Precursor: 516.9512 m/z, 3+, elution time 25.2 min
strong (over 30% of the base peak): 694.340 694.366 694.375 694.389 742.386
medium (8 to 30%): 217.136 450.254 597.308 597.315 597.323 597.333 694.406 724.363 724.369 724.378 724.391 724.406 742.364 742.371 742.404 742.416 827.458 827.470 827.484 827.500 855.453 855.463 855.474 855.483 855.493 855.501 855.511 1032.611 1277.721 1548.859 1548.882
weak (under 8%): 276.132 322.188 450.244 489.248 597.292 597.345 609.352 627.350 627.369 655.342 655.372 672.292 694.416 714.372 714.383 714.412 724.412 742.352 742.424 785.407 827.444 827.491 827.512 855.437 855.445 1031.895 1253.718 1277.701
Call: DGVVRGASIPFQFR - firm, 99%
Chemical formula: C70H109N21O19
Theoretical neutral mass: 1547.8209 Da
Precursor mass error: +7.0 ppm
Share of listed intensity explained: 26%
Order taken from the database: D1-V3, V4-A7, F13-R14
Annotated peaks: y5 (694.366), b8 (742.386), b8-H2O (724.378), a9 (827.470), b9 (855.463), y11 (1277.721), y4 (597.315), y3 (450.244), a7 (627.350), a8 (714.383), y2 (322.188), b7 (655.342)

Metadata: This sample is of Homo sapiens origin. No enzymatic digestion preceded the measurement of these peptides. The experiment used TripleTOF 5600 as its mass spectrometer.